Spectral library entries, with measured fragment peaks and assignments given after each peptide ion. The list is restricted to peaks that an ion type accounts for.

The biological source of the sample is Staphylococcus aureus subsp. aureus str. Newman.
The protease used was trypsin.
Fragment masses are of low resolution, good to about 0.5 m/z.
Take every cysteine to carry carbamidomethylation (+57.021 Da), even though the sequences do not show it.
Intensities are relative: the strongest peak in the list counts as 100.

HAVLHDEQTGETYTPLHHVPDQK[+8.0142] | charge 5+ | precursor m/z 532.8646
m/z 265.14, ab 7, label y2-H2O
m/z 266.11, ab 16, label y2-NH3
m/z 283.18, ab 23, label y2
m/z 366.21, ab 6, label y6++
m/z 440.34, ab 18, label b12+++
m/z 448.39, ab 15, label y11+++
m/z 465.82, ab 17, label b8++
m/z 482.02, ab 33, label y12+++
m/z 495.21, ab 30, label y4
m/z 516.34, ab 25, label b9++
m/z 539.99, ab 30, label y9++
m/z 590.43, ab 100, label y10++
m/z 609.48, ab 77, label b11++
m/z 650.95, ab 45, label b12-H2O++
m/z 660.06, ab 38, label b12++
m/z 671.99, ab 50, label y11++
m/z 722.59, ab 45, label y12++
m/z 732.54, ab 26, label b13-H2O++
m/z 787.19, ab 11, label y13++
Conf.: near certain

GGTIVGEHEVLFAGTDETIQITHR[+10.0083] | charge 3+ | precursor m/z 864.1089
m/z 322.14, ab 12, label y2
m/z 423.29, ab 25, label y3
m/z 439.91, ab 10, label y7++
m/z 536.31, ab 21, label y4
m/z 641.10, ab 26, label y11++
m/z 664.39, ab 59, label y5
m/z 665.37, ab 17, label y5 13C
m/z 676.58, ab 20, label y12++
m/z 721.85, ab 13, label y19+++
m/z 754.80, ab 34, label y20+++
m/z 777.50, ab 24, label y6
m/z 792.49, ab 33, label b16++
m/z 806.47, ab 17, label y14++
m/z 878.57, ab 34, label y7
m/z 911.57, ab 12, label y16-H2O++
m/z 920.63, ab 11, label y16++
m/z 955.18, ab 15, label b19-H2O++
m/z 979.68, ab 40, label b10
m/z 989.24, ab 44, label y17++
m/z 1007.70, ab 19, label y8
m/z 1008.68, ab 14, label y8 13C
m/z 1081.97, ab 100, label y19++
m/z 1092.60, ab 39, label b11
m/z 1122.57, ab 31, label y9
m/z 1131.85, ab 92, label y20++
m/z 1223.73, ab 20, label y10
m/z 1239.72, ab 23, label b12
m/z 1240.70, ab 15, label b12 13C
m/z 1280.71, ab 34, label y11
m/z 1281.83, ab 12, label y11 13C
m/z 1310.78, ab 29, label b13
Conf.: near certain

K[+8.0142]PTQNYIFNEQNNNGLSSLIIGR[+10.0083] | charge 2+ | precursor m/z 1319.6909
m/z 723.48, ab 21, label b6-NH3
m/z 755.65, ab 22, label y7
m/z 835.58, ab 23, label b7-H2O
m/z 853.65, ab 37, label b7
m/z 868.80, ab 20, label y8
m/z 925.69, ab 100, label y9
m/z 1000.64, ab 40, label b8
m/z 1114.82, ab 25, label b9
m/z 1152.90, ab 41, label y20++
m/z 1153.95, ab 69, label y11
m/z 1243.59, ab 90, label b10
m/z 1395.93, ab 29, label y13
m/z 1599.96, ab 21, label b13
m/z 1600.95, ab 24, label b13 13C
m/z 1621.94, ab 43, label y15-NH3
m/z 1639.01, ab 60, label y15
m/z 1639.90, ab 27, label y15 13C
m/z 1786.00, ab 93, label y16
m/z 1787.00, ab 32, label y16 13C
m/z 1883.91, ab 42, label b16
m/z 1899.03, ab 43, label y17
Conf.: near certain

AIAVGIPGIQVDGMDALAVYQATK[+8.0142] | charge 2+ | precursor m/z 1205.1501
m/z 412.37, ab 4, label b5
m/z 497.41, ab 4, label a6
m/z 525.44, ab 10, label b6
m/z 618.29, ab 4, label y5
m/z 699.46, ab 4, label y6-H2O
m/z 717.53, ab 5, label y6
m/z 764.61, ab 4, label a9
m/z 788.56, ab 7, label y7
m/z 792.62, ab 4, label b9
m/z 901.67, ab 4, label y8
m/z 943.33, ab 100, label y18++
m/z 972.69, ab 11, label y9
m/z 1019.66, ab 4, label b11
m/z 1077.94, ab 10, label y21++
m/z 1087.60, ab 6, label y10
m/z 1113.43, ab 9, label y22++
m/z 1134.77, ab 4, label b12
m/z 1275.75, ab 14, label y12
m/z 1276.74, ab 9, label y12 13C
m/z 1390.73, ab 18, label y13
m/z 1391.80, ab 9, label y13 13C
m/z 1489.95, ab 9, label y14
m/z 1600.81, ab 7, label y15-NH3
m/z 1617.99, ab 14, label y15
m/z 1618.94, ab 13, label y15 13C
m/z 1867.07, ab 3, label y18-H2O
m/z 1884.98, ab 68, label y18
m/z 1886.07, ab 57, label y18 13C
Conf.: near certain

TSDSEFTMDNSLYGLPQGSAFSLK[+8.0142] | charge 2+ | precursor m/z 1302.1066
m/z 502.42, ab 3, label y4
m/z 717.41, ab 5, label y7
m/z 924.62, ab 7, label y9-H2O
m/z 942.61, ab 100, label y9
m/z 943.57, ab 46, label y9 13C
m/z 1055.69, ab 8, label y10
m/z 1112.68, ab 47, label y11
m/z 1113.75, ab 15, label y11 13C
m/z 1150.68, ab 3, label y21++
m/z 1275.86, ab 32, label y12
m/z 1276.77, ab 17, label y12 13C
m/z 1388.83, ab 7, label y13
m/z 1389.96, ab 3, label y13 13C
m/z 1473.69, ab 7, label b13-H2O
m/z 1475.87, ab 7, label y14
m/z 1476.96, ab 4, label y14 13C
m/z 1491.68, ab 5, label b13
m/z 1492.56, ab 5, label b13 13C
m/z 1548.61, ab 5, label b14
m/z 1643.81, ab 24, label b15-H2O
m/z 1661.79, ab 27, label b15
m/z 1662.88, ab 12, label b15 13C
Conf.: near certain